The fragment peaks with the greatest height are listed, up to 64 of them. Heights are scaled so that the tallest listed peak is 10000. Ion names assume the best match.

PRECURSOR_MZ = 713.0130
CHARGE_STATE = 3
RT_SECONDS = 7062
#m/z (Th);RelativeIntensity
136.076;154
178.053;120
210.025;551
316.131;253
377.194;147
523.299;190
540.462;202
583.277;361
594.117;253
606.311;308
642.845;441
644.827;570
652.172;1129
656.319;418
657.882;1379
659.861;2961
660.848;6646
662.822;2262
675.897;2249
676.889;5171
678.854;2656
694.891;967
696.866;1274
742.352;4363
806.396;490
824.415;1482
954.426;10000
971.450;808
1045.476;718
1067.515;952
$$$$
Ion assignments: 742.35 y5; 954.43 y7; 1067.52 y8; 656.32 b6; 824.42 b8; 971.45 b9; 806.40 b8-H2O; 316.13 int PAM(+15.99); 136.08 imm. Y
Sequences that fit:
1. QILGDEPAM(+15.99)VLPDERQFY, probability 90%
Calculated mass: 2136.0198 Da | Mass error: -1.2 ppm | Share of listed intensity explained: 38% | Protein: Mitochondrial NADH:ubiquinone oxidoreductase 13 kDa subunit (CHLRE_03g204650v5, Q6QIV9) | Precursor neutral mass: 2136.017 Da | Order not fixed by the main ion series: Q1-E6, P7-A8, P12-D13, E14-Y18

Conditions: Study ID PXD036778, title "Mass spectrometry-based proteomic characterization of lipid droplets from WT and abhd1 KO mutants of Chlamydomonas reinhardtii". The origin of the sample is Chlamydomonas reinhardtii. Experimental condition: material: isolated lipid droplets; treatment: nitrogen starvation; genotype: wild type. Cleaved with trypsin. Which instrument? Q Exactive HF.